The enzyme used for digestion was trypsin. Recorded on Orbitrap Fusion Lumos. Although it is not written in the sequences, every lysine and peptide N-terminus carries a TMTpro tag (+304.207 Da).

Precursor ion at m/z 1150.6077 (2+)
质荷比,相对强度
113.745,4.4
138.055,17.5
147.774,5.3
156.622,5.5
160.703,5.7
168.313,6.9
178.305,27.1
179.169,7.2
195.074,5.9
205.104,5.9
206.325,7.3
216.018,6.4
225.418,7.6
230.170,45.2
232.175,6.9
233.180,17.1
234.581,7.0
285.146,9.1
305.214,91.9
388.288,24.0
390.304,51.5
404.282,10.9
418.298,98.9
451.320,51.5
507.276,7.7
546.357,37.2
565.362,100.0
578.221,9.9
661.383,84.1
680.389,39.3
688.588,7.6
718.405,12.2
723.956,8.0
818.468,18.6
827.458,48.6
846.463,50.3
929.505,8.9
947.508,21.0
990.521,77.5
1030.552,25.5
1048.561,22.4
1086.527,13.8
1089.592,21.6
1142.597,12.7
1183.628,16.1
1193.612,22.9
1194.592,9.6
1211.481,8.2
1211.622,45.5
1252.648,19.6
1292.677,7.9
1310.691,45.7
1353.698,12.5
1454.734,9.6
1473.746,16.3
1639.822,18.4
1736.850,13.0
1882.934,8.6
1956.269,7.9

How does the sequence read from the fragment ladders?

Precursor m/z = 1150.6077, charge = 2+, neutral mass = 2299.201 Da.

For the y series, read from the C-terminus and start from water plus a proton (19.018):
y1 451.320: +432.302 = K(+304.21)
y2 565.362: +114.042 = N
y3 680.389: +115.027 = D
y4 827.458: +147.069 = F
y5 990.521: +163.063 = Y
y6 1089.592: +99.071 = V
y7 1252.648: +163.056 = Y
y8 1353.698: +101.050 = T
y? 1639.822: +286.124 = an unassigned stretch
Remaining mass between the last y ion and MH+: 660.39 = an unassigned stretch

From a start of one proton (1.007), the b ions read from the N-terminal end:
b1 418.298: +417.291 = L/I with the terminal +304.21
b2 546.357: +128.059 = Q
b3 661.383: +115.026 = D
b4 718.405: +57.022 = G
b5 846.463: +128.058 = Q
b6 947.508: +101.045 = T
b7 1048.561: +101.053 = T
b8 1211.622: +163.061 = Y
b9 1310.691: +99.069 = V
b10 1473.746: +163.055 = Y

Peptide: IQDGQTTYVYFDNK | calculated mass: 2299.198 Da. Note that the steps do not separate L from I.

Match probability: 0.99
Ions assigned:
451.320	y1
565.362	y2
680.389	y3
827.458	y4
990.521	y5
1089.592	y6
1252.648	y7
1353.698	y8
1639.822	y11
418.298	b1
546.357	b2
661.383	b3
718.405	b4
846.463	b5
947.508	b6
1048.561	b7
1211.622	b8
1310.691	b9
1473.746	b10
1736.850	y12-H2O
929.505	b6-H2O
1030.552	b7-H2O
1193.612	b8-H2O
1194.592	b8-NH3
1292.677	b9-H2O
390.304	a1
818.468	a5
1183.628	a8
305.214	tag ion